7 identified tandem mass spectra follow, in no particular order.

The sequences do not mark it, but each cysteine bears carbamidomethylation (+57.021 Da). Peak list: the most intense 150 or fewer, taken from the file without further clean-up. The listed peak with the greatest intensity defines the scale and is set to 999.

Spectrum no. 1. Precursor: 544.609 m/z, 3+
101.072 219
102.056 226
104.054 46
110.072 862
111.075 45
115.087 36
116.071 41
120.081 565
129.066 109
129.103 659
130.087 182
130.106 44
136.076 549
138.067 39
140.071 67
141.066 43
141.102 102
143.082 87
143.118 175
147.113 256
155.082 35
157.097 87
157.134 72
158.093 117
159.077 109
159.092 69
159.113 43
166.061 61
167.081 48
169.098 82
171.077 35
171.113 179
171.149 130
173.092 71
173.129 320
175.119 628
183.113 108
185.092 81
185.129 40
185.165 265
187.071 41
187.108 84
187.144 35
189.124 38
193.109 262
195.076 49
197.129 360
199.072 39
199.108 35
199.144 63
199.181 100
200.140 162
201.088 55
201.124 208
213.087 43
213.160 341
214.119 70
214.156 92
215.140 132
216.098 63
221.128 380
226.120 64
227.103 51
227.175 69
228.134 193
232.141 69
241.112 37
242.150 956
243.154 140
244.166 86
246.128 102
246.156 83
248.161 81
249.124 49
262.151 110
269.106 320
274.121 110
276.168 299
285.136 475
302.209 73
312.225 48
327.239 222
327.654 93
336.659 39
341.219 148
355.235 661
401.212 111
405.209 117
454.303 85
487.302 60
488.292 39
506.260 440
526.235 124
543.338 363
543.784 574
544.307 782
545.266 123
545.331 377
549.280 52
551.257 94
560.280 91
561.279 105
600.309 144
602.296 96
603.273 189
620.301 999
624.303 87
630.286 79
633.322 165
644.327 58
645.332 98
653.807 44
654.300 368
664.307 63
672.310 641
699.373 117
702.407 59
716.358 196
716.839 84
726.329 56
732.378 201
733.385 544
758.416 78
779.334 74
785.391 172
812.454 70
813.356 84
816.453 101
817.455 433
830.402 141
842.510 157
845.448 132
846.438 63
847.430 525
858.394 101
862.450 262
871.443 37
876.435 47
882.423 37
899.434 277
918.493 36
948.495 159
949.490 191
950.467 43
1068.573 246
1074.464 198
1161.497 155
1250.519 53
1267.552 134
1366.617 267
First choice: FHTGTQININTETR (99%)
Formula: C69H110N22O24; Monoisotopic mass: 1630.8063 Da; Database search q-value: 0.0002; Source protein: SET domain-containing protein (Tb04.2H8.220, Q584A8); Precursor neutral mass: 1630.805 Da; Order taken from the database: F1-H2, T3-Q6
Interpreted peaks: 101.07 [immonium Q]; 102.06 [immonium E]; 110.07 [immonium H]; 111.08 [immonium H 13C]; 120.08 [immonium F]; 158.09 [y1-NH3]; 175.12 [y1]; 276.17 [y2]; 285.14 [b2]; 327.65 [b6-H2O++]; 336.66 [b6++]; 341.22 [internal INI]; 405.21 [y3]; 506.26 [y4]; 526.24 [b5-H2O]; 602.30 [y5-H2O]; 603.27 [y5-NH3]; 620.30 [y5]; 654.30 [b6-H2O]; 672.31 [b6]; 716.36 [y6-NH3]; 733.39 [y6]; 785.39 [b7]; 830.40 [y7-NH3]; 847.43 [y7]; 871.44 [a8]; 882.42 [b8-NH3]; 899.43 [b8]

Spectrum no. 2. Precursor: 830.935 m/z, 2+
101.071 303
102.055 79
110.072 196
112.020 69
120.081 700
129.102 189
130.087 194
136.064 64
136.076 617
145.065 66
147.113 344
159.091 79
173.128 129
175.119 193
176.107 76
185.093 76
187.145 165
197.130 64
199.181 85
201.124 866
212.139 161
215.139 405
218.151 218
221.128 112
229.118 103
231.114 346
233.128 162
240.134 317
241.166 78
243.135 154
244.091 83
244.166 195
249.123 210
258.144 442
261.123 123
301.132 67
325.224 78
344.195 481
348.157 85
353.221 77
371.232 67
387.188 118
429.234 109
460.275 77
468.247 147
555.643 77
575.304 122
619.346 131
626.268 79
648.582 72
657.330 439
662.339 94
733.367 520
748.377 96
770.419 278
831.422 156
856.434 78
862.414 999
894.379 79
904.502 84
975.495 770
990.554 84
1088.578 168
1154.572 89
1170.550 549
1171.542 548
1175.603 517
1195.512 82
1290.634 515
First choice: VGTLDSLIEASDELAK (99%)
Formula: C71H121N17O28; Monoisotopic mass: 1659.8567 Da; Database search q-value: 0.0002; Source protein: V-type proton ATPase subunit C (Tb10.61.2840, Q388J5); Precursor neutral mass: 1659.855 Da; Order taken from the database: V1-T3, E13-L14
Interpreted peaks: 102.06 [immonium E]; 129.10 [a2]; 130.09 [y1-NH3]; 147.11 [y1]; 187.15 [internal TL-CO]; 197.13 [internal TL-H2O]; 201.12 [y2-NH3]; 215.14 [internal TL]; 218.15 [y2]; 229.12 [internal LD]; 240.13 [b3-H2O]; 243.14 [internal IE]; 258.14 [b3]; 353.22 [b4-H2O]; 371.23 [b4]; 387.19 [internal GTLD]; 429.23 [internal LDSL]; 460.28 [y4]; 468.25 [b5-H2O]; 575.30 [y5]; 662.34 [y6]; 733.37 [y7]; 862.41 [y8]; 975.50 [y9]; 1088.58 [y10]; 1175.60 [y11]; 1290.63 [y12]

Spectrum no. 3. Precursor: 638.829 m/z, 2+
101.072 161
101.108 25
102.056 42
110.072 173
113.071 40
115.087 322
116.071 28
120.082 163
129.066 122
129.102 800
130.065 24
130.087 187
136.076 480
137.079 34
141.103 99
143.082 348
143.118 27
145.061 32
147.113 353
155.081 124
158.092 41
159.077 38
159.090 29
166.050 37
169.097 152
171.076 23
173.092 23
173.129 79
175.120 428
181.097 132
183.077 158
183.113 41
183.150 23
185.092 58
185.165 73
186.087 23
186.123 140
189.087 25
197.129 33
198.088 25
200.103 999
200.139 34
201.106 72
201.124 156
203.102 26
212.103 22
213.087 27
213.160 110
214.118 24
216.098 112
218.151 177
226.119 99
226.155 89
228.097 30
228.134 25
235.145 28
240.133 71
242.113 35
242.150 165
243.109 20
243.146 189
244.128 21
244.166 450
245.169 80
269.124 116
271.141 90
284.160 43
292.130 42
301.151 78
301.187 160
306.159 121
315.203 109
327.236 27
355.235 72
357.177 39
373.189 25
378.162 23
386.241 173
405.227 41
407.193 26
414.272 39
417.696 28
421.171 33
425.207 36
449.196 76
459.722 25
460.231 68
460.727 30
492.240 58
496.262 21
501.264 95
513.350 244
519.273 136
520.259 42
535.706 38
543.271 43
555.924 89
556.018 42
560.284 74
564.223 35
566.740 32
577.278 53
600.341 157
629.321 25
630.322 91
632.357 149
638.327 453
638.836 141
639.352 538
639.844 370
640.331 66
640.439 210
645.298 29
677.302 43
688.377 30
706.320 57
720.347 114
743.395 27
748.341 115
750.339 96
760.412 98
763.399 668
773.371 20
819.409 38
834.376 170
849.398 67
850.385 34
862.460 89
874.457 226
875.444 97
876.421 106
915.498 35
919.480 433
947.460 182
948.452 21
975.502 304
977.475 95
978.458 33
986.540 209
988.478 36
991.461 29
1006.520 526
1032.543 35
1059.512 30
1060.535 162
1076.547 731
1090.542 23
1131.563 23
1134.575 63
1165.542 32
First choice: AAGASGVYVDAAPK (99%)
Formula: C56H89N15O19; Monoisotopic mass: 1275.6459 Da; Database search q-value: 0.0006; Source protein: TATA box-binding protein-like 1 (Tb10.61.0330, Q387R9); Precursor neutral mass: 1275.643 Da; Order taken from the database: none
Interpreted peaks: 101.11 [immonium K]; 115.09 [a2]; 129.10 [y1-H2O]; 130.09 [y1-NH3]; 136.08 [immonium Y]; 137.08 [immonium Y 13C]; 143.08 [b2]; 147.11 [y1]; 198.09 [internal GAS-H2O]; 200.10 [b3]; 201.11 [b3 13C]; 216.10 [internal GAS]; 226.12 [internal SGV-H2O]; 226.16 [y2-H2O]; 240.13 [internal AAP]; 243.15 [a4]; 244.13 [internal SGV]; 244.17 [y2]; 245.17 [y2 13C]; 271.14 [b4]; 315.20 [y3]; 357.18 [internal VDAA]; 386.24 [y4]; 407.19 [internal SGVY]; 501.26 [y5]; 600.34 [y6]; 630.32 [precursor-NH3++]; 763.40 [y7]; 862.46 [y8]; 919.48 [y9]; 1006.52 [y10]; 1060.54 [y11-NH3]; 1134.58 [y12]

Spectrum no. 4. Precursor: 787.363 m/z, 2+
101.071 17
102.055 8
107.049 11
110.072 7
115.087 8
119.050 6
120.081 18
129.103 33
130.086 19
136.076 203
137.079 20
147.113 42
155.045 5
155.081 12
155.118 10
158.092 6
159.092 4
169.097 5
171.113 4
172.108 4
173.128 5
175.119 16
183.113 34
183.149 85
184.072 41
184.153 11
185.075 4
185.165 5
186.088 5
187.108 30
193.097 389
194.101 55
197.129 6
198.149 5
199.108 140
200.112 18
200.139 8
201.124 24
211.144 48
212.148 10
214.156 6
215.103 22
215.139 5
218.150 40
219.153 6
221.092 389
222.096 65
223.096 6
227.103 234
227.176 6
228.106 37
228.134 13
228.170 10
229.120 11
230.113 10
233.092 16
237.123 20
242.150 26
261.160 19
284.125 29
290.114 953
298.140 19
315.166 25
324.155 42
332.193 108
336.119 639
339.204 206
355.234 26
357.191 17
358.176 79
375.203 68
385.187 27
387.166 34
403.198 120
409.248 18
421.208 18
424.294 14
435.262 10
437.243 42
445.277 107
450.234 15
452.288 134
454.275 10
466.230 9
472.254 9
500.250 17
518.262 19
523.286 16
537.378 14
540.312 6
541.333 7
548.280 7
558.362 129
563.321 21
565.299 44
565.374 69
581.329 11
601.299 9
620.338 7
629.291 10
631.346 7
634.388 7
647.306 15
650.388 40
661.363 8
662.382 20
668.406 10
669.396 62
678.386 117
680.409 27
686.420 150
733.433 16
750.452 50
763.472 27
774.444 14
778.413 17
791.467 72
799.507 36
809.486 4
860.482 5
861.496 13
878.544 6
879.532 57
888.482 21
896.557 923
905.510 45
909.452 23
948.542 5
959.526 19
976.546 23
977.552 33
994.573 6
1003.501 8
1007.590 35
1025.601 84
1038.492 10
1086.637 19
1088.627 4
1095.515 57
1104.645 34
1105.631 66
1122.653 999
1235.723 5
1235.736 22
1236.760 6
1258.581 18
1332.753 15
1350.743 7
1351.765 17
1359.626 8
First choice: DVTYGEMFEEVVR (90%)
Formula: C69H104N16O24S; Monoisotopic mass: 1572.7130 Da; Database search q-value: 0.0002; Source protein: Acetyl-coenzyme A synthetase (Tb08.26A17.430, Q57XD7); Precursor neutral mass: 1572.711 Da; Order taken from the database: D1-V2, E9-V12
Interpreted peaks: 102.06 [immonium E]; 120.08 [immonium F]; 136.08 [immonium Y]; 137.08 [immonium Y 13C]; 158.09 [y1-NH3]; 175.12 [y1]; 187.11 [a2]; 215.10 [b2]; 298.14 [b3-H2O]; 631.35 [y5]; 778.41 [y6]; 909.45 [y7]; 1038.49 [y8]; 1095.52 [y9]; 1258.58 [y10]; 1359.63 [y11]

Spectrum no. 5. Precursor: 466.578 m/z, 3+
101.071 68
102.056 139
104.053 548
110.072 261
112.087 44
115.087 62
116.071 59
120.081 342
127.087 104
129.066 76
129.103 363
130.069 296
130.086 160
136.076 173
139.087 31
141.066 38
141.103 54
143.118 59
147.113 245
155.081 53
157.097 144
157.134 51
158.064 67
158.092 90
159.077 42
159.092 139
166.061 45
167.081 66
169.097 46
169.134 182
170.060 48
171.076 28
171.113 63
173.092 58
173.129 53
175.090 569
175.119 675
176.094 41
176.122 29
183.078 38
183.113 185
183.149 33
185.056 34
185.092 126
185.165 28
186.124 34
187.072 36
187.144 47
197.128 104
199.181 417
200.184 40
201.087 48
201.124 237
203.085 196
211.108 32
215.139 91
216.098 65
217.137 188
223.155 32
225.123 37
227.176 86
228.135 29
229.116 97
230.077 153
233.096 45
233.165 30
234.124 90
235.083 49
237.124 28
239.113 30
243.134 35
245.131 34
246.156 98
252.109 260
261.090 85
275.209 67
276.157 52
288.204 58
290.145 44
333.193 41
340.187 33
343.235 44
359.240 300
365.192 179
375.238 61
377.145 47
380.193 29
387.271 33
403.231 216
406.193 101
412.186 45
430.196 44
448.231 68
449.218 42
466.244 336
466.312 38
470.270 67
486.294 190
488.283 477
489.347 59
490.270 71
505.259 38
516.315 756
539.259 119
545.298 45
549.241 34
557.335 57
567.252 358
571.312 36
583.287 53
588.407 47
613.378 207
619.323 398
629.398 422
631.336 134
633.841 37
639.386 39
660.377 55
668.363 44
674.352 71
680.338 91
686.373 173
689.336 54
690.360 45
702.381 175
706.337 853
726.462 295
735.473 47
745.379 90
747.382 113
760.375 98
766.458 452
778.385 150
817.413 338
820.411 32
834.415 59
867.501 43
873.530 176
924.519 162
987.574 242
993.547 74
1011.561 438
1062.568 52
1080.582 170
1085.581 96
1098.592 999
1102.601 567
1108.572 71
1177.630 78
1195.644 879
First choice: MAPSSGTHIIIDR (99%)
Formula: C59H100N18O19S; Monoisotopic mass: 1396.7133 Da; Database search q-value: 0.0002; Source protein: Glycerol-3-phosphate dehydrogenase (Tb11.02.5280, Q384S7); Precursor neutral mass: 1396.712 Da; Order taken from the database: none
Interpreted peaks: 104.05 [immonium M]; 110.07 [immonium H]; 112.09 [immonium R-NH3]; 158.09 [y1-NH3]; 175.09 [a2]; 175.12 [y1]; 176.09 [a2 13C]; 176.12 [y1 13C]; 203.09 [b2]; 290.15 [y2]; 403.23 [y3]; 430.20 [internal PSSGT]; 516.32 [y4]; 567.25 [internal PSSGTH]; 629.40 [y5]; 633.84 [y12++]; 766.46 [y6]; 867.50 [y7]; 924.52 [y8]; 993.55 [y9-H2O]; 1011.56 [y9]; 1080.58 [y10-H2O]; 1098.59 [y10]; 1177.63 [y11-H2O]; 1195.64 [y11]

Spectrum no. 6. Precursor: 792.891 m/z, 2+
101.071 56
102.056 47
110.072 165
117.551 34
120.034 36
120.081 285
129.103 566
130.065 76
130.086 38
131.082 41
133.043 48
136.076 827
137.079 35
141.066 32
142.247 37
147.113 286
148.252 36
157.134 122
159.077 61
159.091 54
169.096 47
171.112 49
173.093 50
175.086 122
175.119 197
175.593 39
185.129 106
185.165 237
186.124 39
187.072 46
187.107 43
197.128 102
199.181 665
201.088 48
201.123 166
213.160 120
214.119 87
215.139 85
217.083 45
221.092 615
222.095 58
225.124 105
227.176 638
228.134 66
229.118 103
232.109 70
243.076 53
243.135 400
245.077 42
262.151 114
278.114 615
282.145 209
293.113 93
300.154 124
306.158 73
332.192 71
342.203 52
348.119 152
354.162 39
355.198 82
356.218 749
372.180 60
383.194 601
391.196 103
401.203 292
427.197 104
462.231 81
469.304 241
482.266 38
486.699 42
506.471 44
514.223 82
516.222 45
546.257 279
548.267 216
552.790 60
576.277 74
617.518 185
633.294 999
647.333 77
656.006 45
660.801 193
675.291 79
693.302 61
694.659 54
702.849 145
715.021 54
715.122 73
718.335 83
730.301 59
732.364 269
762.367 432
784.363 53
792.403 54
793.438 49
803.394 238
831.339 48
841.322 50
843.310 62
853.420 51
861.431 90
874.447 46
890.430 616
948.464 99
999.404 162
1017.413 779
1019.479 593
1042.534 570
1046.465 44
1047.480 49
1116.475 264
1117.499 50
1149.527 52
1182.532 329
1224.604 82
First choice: LLELVGTEESSHDGV (99%)
Formula: C67H109N17O27; Monoisotopic mass: 1583.7679 Da; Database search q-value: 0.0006; Source protein: Phosphatidylinositol-4-phosphate 5-kinase (Tb11.02.5030, Q384V3); Precursor neutral mass: 1583.767 Da; Order taken from the database: G6-E8, E9-S10, H12-V15
Interpreted peaks: 102.06 [immonium E]; 110.07 [immonium H]; 199.18 [a2]; 227.18 [b2]; 342.20 [internal ELV]; 356.22 [b3]; 427.20 [y4]; 469.30 [b4]; 514.22 [y5]; 730.30 [y7]; 841.32 [y8-H2O]; 999.40 [y10-H2O]; 1017.41 [y10]; 1116.48 [y11]

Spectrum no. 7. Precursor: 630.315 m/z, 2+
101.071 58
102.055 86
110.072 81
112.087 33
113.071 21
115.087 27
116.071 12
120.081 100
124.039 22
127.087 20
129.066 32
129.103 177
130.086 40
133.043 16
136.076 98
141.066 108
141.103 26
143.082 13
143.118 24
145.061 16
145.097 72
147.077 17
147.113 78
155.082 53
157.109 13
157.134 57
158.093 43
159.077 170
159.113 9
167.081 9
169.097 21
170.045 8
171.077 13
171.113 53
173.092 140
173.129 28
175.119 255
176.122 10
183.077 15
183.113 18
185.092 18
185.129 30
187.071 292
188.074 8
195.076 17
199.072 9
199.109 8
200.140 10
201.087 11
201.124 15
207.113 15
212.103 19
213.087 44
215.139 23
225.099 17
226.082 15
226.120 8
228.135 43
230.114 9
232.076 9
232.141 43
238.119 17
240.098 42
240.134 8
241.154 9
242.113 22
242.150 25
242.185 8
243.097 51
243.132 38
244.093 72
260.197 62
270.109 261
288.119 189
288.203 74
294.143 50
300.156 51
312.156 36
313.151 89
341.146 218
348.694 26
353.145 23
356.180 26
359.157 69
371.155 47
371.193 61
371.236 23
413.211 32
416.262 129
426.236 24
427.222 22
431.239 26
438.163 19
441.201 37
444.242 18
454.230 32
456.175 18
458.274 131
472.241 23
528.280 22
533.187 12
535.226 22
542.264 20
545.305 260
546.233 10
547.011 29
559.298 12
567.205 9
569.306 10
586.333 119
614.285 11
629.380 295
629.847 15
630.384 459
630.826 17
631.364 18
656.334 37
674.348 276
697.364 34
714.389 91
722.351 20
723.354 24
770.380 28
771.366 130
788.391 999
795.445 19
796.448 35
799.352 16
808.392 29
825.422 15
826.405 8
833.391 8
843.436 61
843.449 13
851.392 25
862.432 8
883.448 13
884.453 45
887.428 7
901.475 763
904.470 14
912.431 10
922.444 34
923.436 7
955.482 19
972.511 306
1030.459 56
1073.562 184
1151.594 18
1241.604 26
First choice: GETALNEEQLR (99%)
Formula: C51H86N16O21; Monoisotopic mass: 1258.6153 Da; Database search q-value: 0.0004; Source protein: EF-hand domain-containing family member C2 (Tb05.26K5.190, Q57ZX1); Precursor neutral mass: 1258.615 Da; Order taken from the database: G1-E2
Interpreted peaks: 101.07 [immonium Q]; 102.06 [immonium E]; 112.09 [immonium R-NH3]; 145.10 [internal TA-CO]; 155.08 [internal TA-H2O]; 157.11 [y1-H2O]; 157.13 [internal AL-CO]; 158.09 [y1-NH3]; 159.08 [a2]; 173.09 [internal TA]; 175.12 [y1]; 176.12 [y1 13C]; 185.13 [internal AL]; 187.07 [b2]; 188.07 [b2 13C]; 200.14 [internal LN-CO]; 226.08 [internal NE-H2O]; 228.14 [internal LN]; 242.15 [internal QL]; 244.09 [internal NE]; 270.11 [b3-H2O]; 288.12 [b3]; 288.20 [y2]; 341.15 [b4-H2O]; 359.16 [b4]; 371.19 [internal EQL]; 416.26 [y3]; 454.23 [b5-H2O]; 472.24 [b5]; 528.28 [y4-NH3]; 545.31 [y4]; 656.33 [y5-H2O]; 674.35 [y5]; 770.38 [y6-H2O]; 771.37 [y6-NH3]; 788.39 [y6]; 884.45 [y7-NH3]; 901.48 [y7]; 955.48 [y8-NH3]; 972.51 [y8]; 1073.56 [y9]

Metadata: Sample source (organism): Trypanosoma brucei. Enzymatic digestion was performed using trypsin. Instrument of acquisition: Q Exactive. Fragment peaks have been charge-reduced to 1+ wherever their charge could be determined.